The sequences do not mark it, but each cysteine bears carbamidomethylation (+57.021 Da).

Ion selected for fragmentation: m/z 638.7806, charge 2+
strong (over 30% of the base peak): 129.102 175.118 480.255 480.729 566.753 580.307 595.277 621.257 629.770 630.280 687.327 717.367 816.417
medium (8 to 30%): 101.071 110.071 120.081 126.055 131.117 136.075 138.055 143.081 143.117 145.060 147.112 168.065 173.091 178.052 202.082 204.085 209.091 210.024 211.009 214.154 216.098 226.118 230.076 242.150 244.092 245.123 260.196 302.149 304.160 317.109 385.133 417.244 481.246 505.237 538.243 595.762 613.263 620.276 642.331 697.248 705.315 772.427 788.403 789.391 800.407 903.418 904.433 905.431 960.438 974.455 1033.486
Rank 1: SGGDGDAHYLER
Probability correct: 0.99
Modifications: none | Calculated monoisotopic mass: 1275.5480 Da | Neutral mass: 1275.547 Da | Order not fixed by the main ion series: S1-G2
Annotation: 175.118: y1 | 304.160: y2 | 417.244: y3 | 580.307: y4 | 717.367: y5 | 788.403: y6 | 903.418: y7 | 480.729: y8++ | 538.243: y9++ | 566.753: y10++ | 145.060: b2 | 202.082: b3 | 317.109: b4 | 697.248: b8 | 629.770: p-H2O++ | 230.076: internal GGD | 244.092: internal GDA | 110.071: H immonium | 136.075: Y immonium

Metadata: Sample details: organism: Synechococcus; treatment: cyanophage infection. Enzymatic digestion was performed using trypsin. Note that the data were acquired on Q Exactive with HCD fragmentation.